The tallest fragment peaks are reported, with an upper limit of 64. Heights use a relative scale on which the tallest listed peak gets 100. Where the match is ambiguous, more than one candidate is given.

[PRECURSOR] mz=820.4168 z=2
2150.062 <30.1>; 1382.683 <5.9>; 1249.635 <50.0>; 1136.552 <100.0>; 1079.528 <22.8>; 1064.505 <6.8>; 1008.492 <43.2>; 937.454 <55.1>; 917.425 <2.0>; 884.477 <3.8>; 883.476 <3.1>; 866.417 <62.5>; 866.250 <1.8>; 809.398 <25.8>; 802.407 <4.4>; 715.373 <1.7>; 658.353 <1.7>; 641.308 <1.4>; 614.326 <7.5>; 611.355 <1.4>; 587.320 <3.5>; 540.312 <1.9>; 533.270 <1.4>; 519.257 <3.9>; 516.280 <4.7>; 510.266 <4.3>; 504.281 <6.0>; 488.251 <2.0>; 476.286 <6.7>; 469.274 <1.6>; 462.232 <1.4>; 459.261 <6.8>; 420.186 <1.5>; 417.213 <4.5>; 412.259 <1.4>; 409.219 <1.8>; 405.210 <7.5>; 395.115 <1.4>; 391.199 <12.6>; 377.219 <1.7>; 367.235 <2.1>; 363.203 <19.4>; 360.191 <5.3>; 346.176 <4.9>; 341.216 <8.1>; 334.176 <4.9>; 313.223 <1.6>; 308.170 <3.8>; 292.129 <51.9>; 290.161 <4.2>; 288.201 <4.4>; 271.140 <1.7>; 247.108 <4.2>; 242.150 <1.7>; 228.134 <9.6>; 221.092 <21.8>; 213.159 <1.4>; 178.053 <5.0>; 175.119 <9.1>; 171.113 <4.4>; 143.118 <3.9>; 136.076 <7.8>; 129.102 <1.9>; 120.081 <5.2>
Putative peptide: YGAVLGAAAGPAMTYAR (firm, 99%)
Elemental formula: C73H114N20O21S
Calculated monoisotopic mass: 1638.8188 Da
Precursor error: +0.1 ppm
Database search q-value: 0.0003
Source protein: Uncharacterized protein (NEMVEDRAFT_v1g180953, A7RQZ2)
Protein's organism: Nematostella vectensis
Residues whose order the peaks leave open: Y1-G2, P11-A12, Y15-A16
Identified fragments: 1136.552 -> y12; 866.417 -> y8; 937.454 -> y9; 292.129 -> b3; 1249.635 -> y13; 1008.492 -> y10; 809.398 -> y7; 1079.528 -> y11; 221.092 -> b2; 363.203 -> a4; 391.199 -> b4; 228.134 -> internal-GAV; 175.119 -> y1; 341.216 -> internal-GAVL; 136.076 -> immonium Y; 614.326 -> b7-H2O; 476.286 -> a5; 504.281 -> b5; 171.113 -> internal-AV; 510.266 -> y4; 143.118 -> internal-AV-CO; 409.219 -> y3; 271.140 -> internal-GAAA; 242.150 -> internal-LGA; 641.308 -> y5; 213.159 -> internal-VL

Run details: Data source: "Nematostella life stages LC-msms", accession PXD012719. The sample material stems from Nematostella vectensis. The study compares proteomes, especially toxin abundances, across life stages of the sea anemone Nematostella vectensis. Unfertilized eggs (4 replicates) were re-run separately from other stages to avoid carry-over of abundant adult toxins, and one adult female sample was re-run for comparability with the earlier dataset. Peptides were generated by digestion with trypsin. Recorded on Q Exactive. Fragment m/z values are singly charged equivalents where a charge could be assigned, and as recorded otherwise.